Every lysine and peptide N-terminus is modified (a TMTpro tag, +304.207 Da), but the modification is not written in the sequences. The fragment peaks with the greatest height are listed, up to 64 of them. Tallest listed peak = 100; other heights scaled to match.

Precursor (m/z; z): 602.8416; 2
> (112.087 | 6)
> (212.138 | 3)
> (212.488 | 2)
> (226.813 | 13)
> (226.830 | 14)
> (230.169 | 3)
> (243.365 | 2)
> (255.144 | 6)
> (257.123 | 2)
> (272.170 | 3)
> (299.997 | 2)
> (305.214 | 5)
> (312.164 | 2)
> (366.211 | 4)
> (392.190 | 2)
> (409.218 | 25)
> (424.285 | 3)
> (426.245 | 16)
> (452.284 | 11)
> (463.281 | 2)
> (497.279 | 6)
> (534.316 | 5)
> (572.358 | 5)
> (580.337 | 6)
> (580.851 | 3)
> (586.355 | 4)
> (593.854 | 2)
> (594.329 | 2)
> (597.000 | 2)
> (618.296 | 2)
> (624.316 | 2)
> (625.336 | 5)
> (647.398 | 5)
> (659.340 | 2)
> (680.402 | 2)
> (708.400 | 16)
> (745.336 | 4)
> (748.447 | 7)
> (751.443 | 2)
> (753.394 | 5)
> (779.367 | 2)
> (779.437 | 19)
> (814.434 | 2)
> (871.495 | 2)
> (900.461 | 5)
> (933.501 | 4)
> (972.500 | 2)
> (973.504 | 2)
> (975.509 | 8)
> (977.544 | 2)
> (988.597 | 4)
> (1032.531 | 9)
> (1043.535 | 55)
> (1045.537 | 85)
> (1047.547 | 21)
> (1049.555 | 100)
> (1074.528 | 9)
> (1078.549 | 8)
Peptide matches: {"FQQAPGPR": "near certain, 99%"}
PTMs: only the fixed ones
Chemical formula: C48[13C]7H86N14[15N]2O14
Error: +0.1 ppm
Cleavages seen: 5 of 7
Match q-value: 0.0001
Precursor neutral mass: 1203.669 Da
Peak assignments:
272.17: y_2 +PR
426.25: y_4 +PG
497.28: y_5 +A
625.34: y_6 +Q
753.39: y_7 +Q
452.28: b_1 +F
580.34: b_2 +Q
708.40: b_3 +Q
779.44: b_4 +A
933.50: b_6 +PG
255.14: y_2-NH3
312.16: y_3-NH3
409.22: y_4-NH3
424.29: a_1
680.40: a_3
751.44: a_4
594.33: p-NH3(2+)
112.09: immonium R-NH3
305.21: whole tag

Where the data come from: The digestion used trypsin. Instrument for these spectra: Orbitrap Fusion Lumos.